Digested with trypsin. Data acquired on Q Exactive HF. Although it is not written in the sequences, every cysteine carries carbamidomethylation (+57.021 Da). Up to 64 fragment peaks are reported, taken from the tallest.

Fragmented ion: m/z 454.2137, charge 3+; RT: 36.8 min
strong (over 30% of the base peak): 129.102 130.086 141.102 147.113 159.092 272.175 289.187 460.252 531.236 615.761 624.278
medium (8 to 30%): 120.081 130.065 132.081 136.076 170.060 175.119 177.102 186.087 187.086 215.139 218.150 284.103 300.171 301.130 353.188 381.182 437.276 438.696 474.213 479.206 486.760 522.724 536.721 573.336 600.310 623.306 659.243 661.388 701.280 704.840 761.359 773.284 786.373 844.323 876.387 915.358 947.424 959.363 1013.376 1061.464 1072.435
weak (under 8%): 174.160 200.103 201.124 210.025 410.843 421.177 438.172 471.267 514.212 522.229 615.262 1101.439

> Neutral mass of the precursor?
1359.619 Da. Working: subtract the proton mass 1.00728 from the m/z, then multiply by 3.

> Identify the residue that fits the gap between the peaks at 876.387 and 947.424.
The difference is 71.037, which corresponds to alanine (A), residue mass 71.037.

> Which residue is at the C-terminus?
It is lysine (K).

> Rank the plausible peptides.
LWNADHGYDAAK
Match confidence: very high
Alternatives: -

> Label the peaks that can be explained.
y1-18 129.102, y1-17 130.086, Y immonium 136.076, y1 147.113, W immonium 159.092, int. NA 186.087, y2-17 201.124, y2 218.150, a2 272.175, y3 289.187, b2 300.171, int. WN 301.130, y7^2+ 381.182, int. NADH 438.172, y8^2+ 438.696, y9^2+ 474.213, y10-18^2+ 522.229, y10-17^2+ 522.724, y10^2+ 531.236, y11-17^2+ 615.761, y11^2+ 624.278, y7 761.359, y8 876.387, y9 947.424, y10 1061.464

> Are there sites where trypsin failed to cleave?
No, none.

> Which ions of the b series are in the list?
b2.